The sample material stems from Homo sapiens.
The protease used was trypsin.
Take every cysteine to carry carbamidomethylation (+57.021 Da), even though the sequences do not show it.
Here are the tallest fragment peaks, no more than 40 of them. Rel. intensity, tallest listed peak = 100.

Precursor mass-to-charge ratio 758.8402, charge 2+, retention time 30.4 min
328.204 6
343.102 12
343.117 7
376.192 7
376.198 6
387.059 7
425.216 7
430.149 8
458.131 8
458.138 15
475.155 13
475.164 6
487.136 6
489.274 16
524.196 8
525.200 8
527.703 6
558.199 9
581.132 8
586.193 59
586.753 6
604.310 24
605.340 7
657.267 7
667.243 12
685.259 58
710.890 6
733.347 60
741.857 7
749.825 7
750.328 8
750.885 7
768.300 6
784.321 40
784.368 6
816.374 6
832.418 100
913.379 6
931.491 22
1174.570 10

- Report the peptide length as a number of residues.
  Number of residues: 12.

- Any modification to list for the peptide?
  Affirmative: phosphorylation on Y2.

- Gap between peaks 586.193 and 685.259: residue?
  A difference of 99.066 is observed; it matches valine (V), residue mass 99.068.

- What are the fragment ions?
  376.192 = y3 +NSR, 489.274 = y4 +L, 604.310 = y5 +D, 733.347 = y6 +E, 832.418 = y7 +V, 931.491 = y8 +V, 1174.570 = y10 +DQ, 343.102 = b2 +VY(ph), 458.131 = b3 +D, 586.193 = b4 +Q, 685.259 = b5 +V, 784.321 = b6 +V, 913.379 = b7 +E, 667.243 = b5-H2O, 558.199 = a4, 657.267 = a5, 749.825 = precursor-H2O^2, 750.328 = precursor-NH3^2

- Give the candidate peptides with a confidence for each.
  VY(ph)DQVVEDLNSR 0.99

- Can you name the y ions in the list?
  y3, y4, y5, y6, y7, y8 and y10.